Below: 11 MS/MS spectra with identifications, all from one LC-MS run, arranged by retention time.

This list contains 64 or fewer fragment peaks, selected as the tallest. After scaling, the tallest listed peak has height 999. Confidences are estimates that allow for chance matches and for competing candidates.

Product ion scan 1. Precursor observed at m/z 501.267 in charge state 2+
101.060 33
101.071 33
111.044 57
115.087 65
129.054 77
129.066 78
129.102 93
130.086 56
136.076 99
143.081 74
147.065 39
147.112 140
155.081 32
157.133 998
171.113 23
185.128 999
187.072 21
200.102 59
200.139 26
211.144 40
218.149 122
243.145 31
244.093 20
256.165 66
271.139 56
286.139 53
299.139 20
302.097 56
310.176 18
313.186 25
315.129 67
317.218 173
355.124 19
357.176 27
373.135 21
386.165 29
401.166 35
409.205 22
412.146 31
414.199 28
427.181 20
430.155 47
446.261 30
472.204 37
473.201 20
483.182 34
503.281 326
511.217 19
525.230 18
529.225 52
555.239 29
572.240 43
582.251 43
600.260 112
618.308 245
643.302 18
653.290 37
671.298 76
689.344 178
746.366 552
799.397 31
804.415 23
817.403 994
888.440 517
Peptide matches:
- IAAGADGEVAK | 99%
Annotated peaks: 185.128 (b2) | 157.133 (a2) | 817.403 (y9) | 746.366 (y8) | 888.440 (y10) | 503.281 (y5) | 618.308 (y6) | 689.344 (y7) | 317.218 (y3) | 147.112 (y1) | 218.149 (y2) | 129.102 (y1-H2O) | 129.066 (int. AG) | 143.081 (int. AA) | 315.129 (int. AGAD) | 256.165 (b3) | 115.087 (int. AA-CO) | 200.102 (int. AAG) | 302.097 (int. DGE) | 130.086 (y1-NH3) | 271.139 (int. AAGA) | 286.139 (int. GEV) | 401.166 (int. DGEV) | 101.071 (int. AG-CO) | 799.397 (y9-H2O) | 446.261 (y4) | 357.176 (int. GEVA) | 200.139 (y2-H2O) | 313.186 (b4) | 171.113 (int. VA) | 409.205 (y9++) | 187.072 (int. AD) | 373.135 (int. ADGE) | 244.093 (int. GAD)

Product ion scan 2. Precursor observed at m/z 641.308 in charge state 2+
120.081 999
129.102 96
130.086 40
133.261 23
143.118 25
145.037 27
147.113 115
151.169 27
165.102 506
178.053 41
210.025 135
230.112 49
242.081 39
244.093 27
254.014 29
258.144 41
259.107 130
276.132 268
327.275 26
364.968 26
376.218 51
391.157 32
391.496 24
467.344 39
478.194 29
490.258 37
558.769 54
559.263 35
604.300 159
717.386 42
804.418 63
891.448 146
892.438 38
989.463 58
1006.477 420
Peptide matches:
- FQDSSINNTQK | 99%
Annotated peaks: 120.081 (imm. F) | 1006.477 (y9) | 276.132 (b2) | 604.300 (y5) | 891.448 (y8) | 259.107 (b2-NH3) | 147.113 (y1) | 129.102 (y1-H2O) | 804.418 (y7) | 989.463 (y9-NH3) | 558.769 (y10-H2O++) | 376.218 (y3) | 230.112 (int. TQ) | 717.386 (y6) | 258.144 (y2-NH3) | 130.086 (y1-NH3) | 490.258 (y4) | 559.263 (y10-NH3++) | 391.157 (b3) | 478.194 (b4) | 244.093 (int. QD)

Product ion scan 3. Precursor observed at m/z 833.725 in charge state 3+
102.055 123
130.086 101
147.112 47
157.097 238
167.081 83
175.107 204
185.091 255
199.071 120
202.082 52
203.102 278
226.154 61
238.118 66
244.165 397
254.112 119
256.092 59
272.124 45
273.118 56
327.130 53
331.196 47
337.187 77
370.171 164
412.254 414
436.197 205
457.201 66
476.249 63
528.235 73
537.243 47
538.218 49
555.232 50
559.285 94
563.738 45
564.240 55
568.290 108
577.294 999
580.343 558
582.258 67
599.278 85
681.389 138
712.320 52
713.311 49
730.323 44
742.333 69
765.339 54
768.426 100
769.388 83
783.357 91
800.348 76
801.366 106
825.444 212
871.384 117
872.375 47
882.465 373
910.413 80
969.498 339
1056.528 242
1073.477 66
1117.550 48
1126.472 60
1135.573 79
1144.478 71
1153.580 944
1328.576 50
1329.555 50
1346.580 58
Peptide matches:
- TTPSANSAASNAGSEPSSGGSTPAPAPK | 99%
Annotated peaks: 577.294 (y13++) | 1153.580 (y13) | 580.343 (y6) | 412.254 (y4) | 244.165 (y2) | 882.465 (y10) | 969.498 (y11) | 203.102 (b2) | 185.091 (b2-H2O) | 1056.528 (y12) | 825.444 (y9) | 175.107 (a2) | 370.171 (int. PSAN) | 681.389 (y7) | 102.055 (imm. E) | 254.112 (int. PSS-H2O) | 871.384 (b10-NH3) | 568.290 (y13-H2O++) | 801.366 (b9) | 130.086 (y1-NH3) | 768.426 (y8) | 783.357 (b9-H2O) | 1135.573 (y13-H2O) | 337.187 (int. PAPA) | 457.201 (int. PSANS) | 1073.477 (b12) | 476.249 (y11-H2O++) | 226.154 (y2-H2O) | 1346.580 (b15) | 273.118 (int. SAN) | 202.082 (int. NS) | 712.320 (b8-H2O) | 1329.555 (b15-NH3) | 1328.576 (b15-H2O) | 713.311 (b8-NH3) | 147.112 (y1) | 272.124 (int. PSS)

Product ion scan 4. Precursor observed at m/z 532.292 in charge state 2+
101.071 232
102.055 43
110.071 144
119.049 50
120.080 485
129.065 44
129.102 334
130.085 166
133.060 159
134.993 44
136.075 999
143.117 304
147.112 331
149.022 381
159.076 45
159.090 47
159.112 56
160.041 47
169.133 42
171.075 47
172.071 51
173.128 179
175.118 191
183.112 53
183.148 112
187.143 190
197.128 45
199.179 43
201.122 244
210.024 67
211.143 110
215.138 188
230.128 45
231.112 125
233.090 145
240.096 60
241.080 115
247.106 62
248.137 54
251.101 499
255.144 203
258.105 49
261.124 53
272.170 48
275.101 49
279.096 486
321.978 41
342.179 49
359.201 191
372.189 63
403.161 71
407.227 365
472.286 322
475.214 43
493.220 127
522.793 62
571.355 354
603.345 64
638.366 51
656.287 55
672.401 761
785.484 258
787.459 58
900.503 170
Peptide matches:
- YDITVISPR | 99%
Annotated peaks: 136.075 (imm. Y) | 672.401 (y6) | 251.101 (a2) | 279.096 (b2) | 571.355 (y5) | 472.286 (y4) | 785.484 (y7) | 201.122 (int. TV) | 255.144 (y2-NH3) | 175.118 (y1) | 359.201 (y3) | 187.143 (int. IT-CO) | 215.138 (int. IT) | 173.128 (int. TV-CO) | 900.503 (y8) | 183.112 (int. TV-H2O) | 342.179 (y3-NH3) | 272.170 (y2) | 197.128 (int. IT-H2O) | 475.214 (b4-H2O)

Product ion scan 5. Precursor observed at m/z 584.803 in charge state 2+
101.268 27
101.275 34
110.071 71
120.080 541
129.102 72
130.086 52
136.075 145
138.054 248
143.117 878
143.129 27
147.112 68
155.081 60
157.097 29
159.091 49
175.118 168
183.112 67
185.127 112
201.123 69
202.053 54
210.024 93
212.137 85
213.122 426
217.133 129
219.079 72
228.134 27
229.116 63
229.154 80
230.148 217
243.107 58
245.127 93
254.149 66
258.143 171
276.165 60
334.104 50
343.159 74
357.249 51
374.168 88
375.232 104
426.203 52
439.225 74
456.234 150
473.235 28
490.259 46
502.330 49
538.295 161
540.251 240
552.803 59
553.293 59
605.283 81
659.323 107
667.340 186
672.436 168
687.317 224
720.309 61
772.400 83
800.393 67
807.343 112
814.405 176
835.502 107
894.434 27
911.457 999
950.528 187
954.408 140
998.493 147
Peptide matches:
- AM[+15.9949]DYGLLLTR | 90%
Annotated peaks: 950.528 (y8) | 175.118 (y1) | 672.436 (y6) | 136.075 (imm. Y) | 835.502 (y7) | 219.079 (b2) | 276.165 (y2) | 155.081 (b2-CH4SO) | 552.803 (p-CH4SO++) | 334.104 (b3) | 502.330 (y4)

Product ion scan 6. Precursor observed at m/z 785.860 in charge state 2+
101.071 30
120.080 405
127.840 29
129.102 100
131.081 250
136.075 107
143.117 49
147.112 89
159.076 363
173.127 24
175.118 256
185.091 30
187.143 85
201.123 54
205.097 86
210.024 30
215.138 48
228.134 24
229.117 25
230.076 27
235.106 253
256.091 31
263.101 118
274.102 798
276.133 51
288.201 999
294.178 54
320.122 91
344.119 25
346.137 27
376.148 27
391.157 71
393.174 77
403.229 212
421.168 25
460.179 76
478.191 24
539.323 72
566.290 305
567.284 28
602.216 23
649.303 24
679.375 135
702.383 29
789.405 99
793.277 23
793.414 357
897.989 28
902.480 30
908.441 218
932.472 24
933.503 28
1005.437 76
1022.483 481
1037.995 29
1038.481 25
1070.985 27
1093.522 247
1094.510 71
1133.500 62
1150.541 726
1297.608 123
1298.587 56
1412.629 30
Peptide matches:
- SADFGANDNIYDIR | 99%
Annotated peaks: 288.201 (y2) | 274.102 (b3) | 1150.541 (y10) | 1022.483 (y8) | 120.080 (imm. F) | 159.076 (b2) | 793.414 (y6) | 566.290 (y4) | 175.118 (y1) | 235.106 (int. DF-CO) | 131.081 (a2) | 1093.522 (y9) | 908.441 (y7) | 403.229 (y3) | 679.375 (y5) | 1297.608 (y11) | 263.101 (int. DF) | 136.075 (imm. Y) | 320.122 (int. DFG) | 205.097 (int. FG) | 393.174 (a4) | 460.179 (b5-H2O) | 391.157 (int. ADFG) | 201.123 (int. DI-CO) | 276.133 (int. FGA) | 256.091 (b3-H2O) | 1412.629 (y12) | 230.076 (int. ND) | 229.117 (int. DI) | 344.119 (int. NDN) | 421.168 (b4) | 228.134 (int. NI) | 478.191 (b5) | 649.303 (y11++)

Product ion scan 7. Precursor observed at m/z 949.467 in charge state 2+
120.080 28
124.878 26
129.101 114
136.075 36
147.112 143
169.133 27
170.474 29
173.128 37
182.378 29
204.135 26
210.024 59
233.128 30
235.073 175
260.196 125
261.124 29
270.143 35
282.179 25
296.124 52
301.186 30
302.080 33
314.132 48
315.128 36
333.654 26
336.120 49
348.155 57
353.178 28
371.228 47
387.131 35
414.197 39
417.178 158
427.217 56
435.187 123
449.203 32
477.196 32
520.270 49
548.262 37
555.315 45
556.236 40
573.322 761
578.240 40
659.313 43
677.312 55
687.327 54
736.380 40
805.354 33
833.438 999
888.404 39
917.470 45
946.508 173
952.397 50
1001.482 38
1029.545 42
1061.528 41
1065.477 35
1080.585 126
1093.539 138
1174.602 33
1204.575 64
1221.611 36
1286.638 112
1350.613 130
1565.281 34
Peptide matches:
- VTSM[+15.9949]IEQM[+15.9949]IPYPSEIK | 99%
Annotated peaks: 833.438 (y7) | 573.322 (y5) | 235.073 (int. SM[+15.9949]) | 946.508 (y8) | 417.178 (b4-H2O) | 147.112 (y1) | 1093.539 (y9) | 260.196 (y2) | 435.187 (b4) | 129.101 (y1-H2O) | 1204.575 (y10-NH3) | 348.155 (int. SM[+15.9949]I) | 427.217 (int. PSEI) | 677.312 (b6) | 687.327 (int. PYPSEI) | 296.124 (int. PSE-H2O) | 952.397 (b8) | 336.120 (int. TSM[+15.9949]) | 314.132 (int. PSE) | 371.228 (y3-H2O) | 555.315 (y5-H2O) | 659.313 (b6-H2O) | 736.380 (y6) | 888.404 (b8-CH4SO) | 1001.482 (b9-CH4SO) | 548.262 (b5) | 173.128 (a2) | 1221.611 (y10) | 136.075 (imm. Y) | 1065.477 (b9) | 270.143 (b3-H2O) | 805.354 (b7) | 449.203 (int. TSM[+15.9949]I) | 477.196 (int. SM[+15.9949]IE) | 233.128 (int. M[+15.9949]I-CO) | 261.124 (int. M[+15.9949]I)

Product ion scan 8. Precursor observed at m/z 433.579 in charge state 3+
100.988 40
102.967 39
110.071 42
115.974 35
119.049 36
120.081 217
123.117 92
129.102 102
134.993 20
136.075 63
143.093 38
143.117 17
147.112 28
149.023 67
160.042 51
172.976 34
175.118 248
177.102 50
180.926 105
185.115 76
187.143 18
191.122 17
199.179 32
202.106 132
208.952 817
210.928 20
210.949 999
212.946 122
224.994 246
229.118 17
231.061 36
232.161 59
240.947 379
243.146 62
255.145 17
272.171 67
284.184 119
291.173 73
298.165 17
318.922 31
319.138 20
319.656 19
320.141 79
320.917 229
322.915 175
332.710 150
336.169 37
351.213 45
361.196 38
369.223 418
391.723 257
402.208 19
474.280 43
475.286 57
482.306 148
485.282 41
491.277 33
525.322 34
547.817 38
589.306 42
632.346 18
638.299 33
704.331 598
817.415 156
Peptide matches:
- RGFIDDIIPPR | 99%
Annotated peaks: 704.331 (b6) | 369.223 (y3) | 175.118 (y1) | 120.081 (imm. F) | 817.415 (b7) | 482.306 (y4) | 185.115 (y3++) | 272.171 (y2) | 351.213 (y3-H2O) | 474.280 (b4) | 589.306 (b5) | 361.196 (b3) | 255.145 (y2-NH3)

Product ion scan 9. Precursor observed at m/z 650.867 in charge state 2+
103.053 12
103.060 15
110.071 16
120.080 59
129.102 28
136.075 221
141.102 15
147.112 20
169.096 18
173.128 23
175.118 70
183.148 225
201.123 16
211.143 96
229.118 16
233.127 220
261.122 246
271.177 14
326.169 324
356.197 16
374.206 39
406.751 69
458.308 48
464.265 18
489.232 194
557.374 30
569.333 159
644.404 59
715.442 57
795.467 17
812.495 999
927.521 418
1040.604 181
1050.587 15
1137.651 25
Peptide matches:
- YPIDPASVGIIR | 99%
Annotated peaks: 812.495 (y8) | 927.521 (y9) | 326.169 (int. PID) | 261.122 (b2) | 183.148 (int. PI-CO) | 136.075 (imm. Y) | 233.127 (a2) | 489.232 (b4) | 1040.604 (y10) | 569.333 (y11++) | 211.143 (int. PI) | 175.118 (y1) | 406.751 (y8++) | 644.404 (y6) | 715.442 (y7) | 458.308 (y4) | 374.206 (b3) | 557.374 (y5) | 1137.651 (y11) | 464.265 (y9++) | 169.096 (int. PA) | 795.467 (y8-NH3) | 229.118 (int. ID) | 201.123 (int. ID-CO) | 356.197 (b3-H2O) | 141.102 (int. PA-CO) | 271.177 (y2-NH3)

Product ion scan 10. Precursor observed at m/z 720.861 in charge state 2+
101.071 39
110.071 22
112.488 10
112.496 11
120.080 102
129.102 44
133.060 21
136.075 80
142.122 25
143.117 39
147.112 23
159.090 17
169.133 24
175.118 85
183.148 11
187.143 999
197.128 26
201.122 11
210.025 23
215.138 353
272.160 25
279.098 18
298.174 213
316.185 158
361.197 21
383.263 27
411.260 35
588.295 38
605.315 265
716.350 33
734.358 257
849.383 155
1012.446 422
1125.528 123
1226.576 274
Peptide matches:
- TITIYDEPFWR | 99%
Annotated peaks: 187.143 (a2) | 1012.446 (y7) | 215.138 (b2) | 1226.576 (y9) | 605.315 (y4) | 734.358 (y5) | 298.174 (b3-H2O) | 316.185 (b3) | 849.383 (y6) | 1125.528 (y8) | 120.080 (imm. F) | 175.118 (y1) | 136.075 (imm. Y) | 588.295 (y4-NH3) | 411.260 (b4-H2O) | 716.350 (y5-H2O) | 197.128 (b2-H2O) | 361.197 (y2) | 279.098 (int. YD) | 159.090 (imm. W)

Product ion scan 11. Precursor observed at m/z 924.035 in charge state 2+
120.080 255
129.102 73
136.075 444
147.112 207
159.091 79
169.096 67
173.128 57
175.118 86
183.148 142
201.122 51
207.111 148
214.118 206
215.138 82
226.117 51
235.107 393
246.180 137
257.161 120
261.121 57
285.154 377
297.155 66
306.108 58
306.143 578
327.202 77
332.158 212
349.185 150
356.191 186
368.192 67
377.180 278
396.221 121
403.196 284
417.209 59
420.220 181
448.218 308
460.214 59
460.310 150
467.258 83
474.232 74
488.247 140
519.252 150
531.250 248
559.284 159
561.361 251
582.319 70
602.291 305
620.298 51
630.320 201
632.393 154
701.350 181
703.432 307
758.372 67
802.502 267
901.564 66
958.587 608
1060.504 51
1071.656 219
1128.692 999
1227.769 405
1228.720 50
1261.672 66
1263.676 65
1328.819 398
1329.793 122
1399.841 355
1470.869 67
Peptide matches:
- YAAAAATVGLGVVAATTIVK | 99%
Annotated peaks: 1128.692 (y12) | 958.587 (y10) | 306.143 (b3) | 136.075 (imm. Y) | 1227.769 (y13) | 1328.819 (y14) | 235.107 (b2) | 285.154 (int. AAAA) | 1399.841 (y15) | 448.218 (b5) | 703.432 (y7) | 602.291 (b7-H2O) | 377.180 (b4) | 802.502 (y8) | 561.361 (y5) | 147.112 (y1) | 214.118 (int. AAA) | 420.220 (a5) | 701.350 (b8-H2O) | 632.393 (y6) | 460.310 (y4) | 349.185 (a4) | 519.252 (b6) | 207.111 (a2) | 246.180 (y2) | 215.138 (int. TI) | 327.202 (int. VGLG) | 129.102 (y1-H2O) | 1470.869 (y16) | 758.372 (b9-H2O) | 901.564 (y9) | 173.128 (int. TV-CO) | 201.122 (int. TV) | 620.298 (b7)

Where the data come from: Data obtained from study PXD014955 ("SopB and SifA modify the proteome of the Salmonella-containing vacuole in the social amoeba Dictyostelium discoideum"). The study covers Dictyostelium discoideum and Salmonella enterica subsp. enterica serovar Typhimurium str. 14028S. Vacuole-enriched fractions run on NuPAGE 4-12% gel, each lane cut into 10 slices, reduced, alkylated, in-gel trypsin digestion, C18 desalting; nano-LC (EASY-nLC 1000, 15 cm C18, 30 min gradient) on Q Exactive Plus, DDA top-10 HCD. Conditions of this sample: fraction: gel slice 5. Proteolysis: trypsin. Precursors were fragmented using HCD.